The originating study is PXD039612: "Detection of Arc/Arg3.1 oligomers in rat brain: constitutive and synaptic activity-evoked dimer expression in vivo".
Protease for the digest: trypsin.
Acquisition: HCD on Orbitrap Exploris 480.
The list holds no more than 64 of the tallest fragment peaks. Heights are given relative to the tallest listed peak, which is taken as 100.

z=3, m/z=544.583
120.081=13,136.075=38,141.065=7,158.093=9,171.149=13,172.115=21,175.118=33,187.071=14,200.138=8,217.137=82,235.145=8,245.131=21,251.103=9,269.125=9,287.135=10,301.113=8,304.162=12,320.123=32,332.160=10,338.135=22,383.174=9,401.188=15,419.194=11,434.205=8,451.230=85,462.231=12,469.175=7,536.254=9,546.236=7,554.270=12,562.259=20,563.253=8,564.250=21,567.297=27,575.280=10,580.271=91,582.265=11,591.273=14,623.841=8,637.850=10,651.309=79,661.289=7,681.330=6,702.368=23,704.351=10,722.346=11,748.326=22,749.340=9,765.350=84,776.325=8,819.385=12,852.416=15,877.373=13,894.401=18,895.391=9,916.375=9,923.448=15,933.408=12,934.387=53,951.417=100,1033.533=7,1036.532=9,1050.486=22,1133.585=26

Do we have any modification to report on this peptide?
No modification to report.

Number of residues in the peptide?
14 residues.

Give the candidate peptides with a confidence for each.
MISSYVGENAEFER (prob. 0.99)

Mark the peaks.
175.118 is y1; 304.162 is y2; 451.230 is y3; 580.271 is y4; 651.309 is y5; 765.350 is y6; 383.174 is y6 2+; 894.401 is y7; 951.417 is y8; 1050.486 is y9; 245.131 is b2; 332.160 is b3; 419.194 is b4; 582.265 is b5; 681.330 is b6; 158.093 is y1-NH3; 287.135 is y2-NH3; 434.205 is y3-NH3; 562.259 is y4-H2O; 563.253 is y4-NH3; 748.326 is y6-NH3; 877.373 is y7-NH3; 933.408 is y8-H2O; 934.387 is y8-NH3; 401.188 is b4-H2O; 564.250 is b5-H2O; 217.137 is a2; 187.071 is GE internal; 251.103 is SY internal; 301.113 is GEN internal; 320.123 is SSY-H2O internal; 338.135 is SSY internal; 120.081 is F immonium; 136.075 is Y immonium